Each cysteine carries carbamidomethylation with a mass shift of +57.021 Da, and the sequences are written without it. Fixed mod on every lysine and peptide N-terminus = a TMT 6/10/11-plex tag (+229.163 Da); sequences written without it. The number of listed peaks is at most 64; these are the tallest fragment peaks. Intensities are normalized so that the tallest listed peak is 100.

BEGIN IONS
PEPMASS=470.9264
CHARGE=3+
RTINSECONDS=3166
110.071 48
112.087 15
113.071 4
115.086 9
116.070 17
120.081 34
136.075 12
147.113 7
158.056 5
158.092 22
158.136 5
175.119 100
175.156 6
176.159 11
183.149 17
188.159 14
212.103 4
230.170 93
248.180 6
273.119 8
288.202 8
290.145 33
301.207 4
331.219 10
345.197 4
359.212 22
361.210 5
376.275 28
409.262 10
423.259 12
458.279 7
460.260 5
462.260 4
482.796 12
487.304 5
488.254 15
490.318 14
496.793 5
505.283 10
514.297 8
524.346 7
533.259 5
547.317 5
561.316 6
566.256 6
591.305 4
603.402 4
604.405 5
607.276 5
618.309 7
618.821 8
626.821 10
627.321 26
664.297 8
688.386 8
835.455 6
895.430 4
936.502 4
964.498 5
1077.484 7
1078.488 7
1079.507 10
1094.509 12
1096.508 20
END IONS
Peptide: EEKFEDR
Est. probability: 0.99
Modifications: only the fixed ones
Elemental formula: C56[13C]8H101N13[15N]2O20
Bonds covered: 6 of 6
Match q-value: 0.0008
From protein: Heat shock protein 75 kDa, mitochondrial (TRAP1, Q12931)
Position in protein: 561-567
Protein's organism: Homo sapiens
Peak identities:
y(1): 175.119
y(2): 290.145
y(4): 566.256
y(5) 2+: 462.260
b(1): 359.212
b(2): 488.254
b(3) 2+: 423.259
b(4) 2+: 496.793
b(5) 2+: 561.316
y(1)-NH3: 158.092
y(2)-NH3: 273.119
a(1): 331.219
a(2): 460.260
imm. R-NH3: 112.087
imm. F: 120.081
tag ion: 230.170

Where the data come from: Material from Homo sapiens was analysed. Experimental condition: strain: KKU-100; material: biliary tract cancer cells; extract: whole proteome. Protease for the digest: trypsin. Mass spectrometer used: Q Exactive.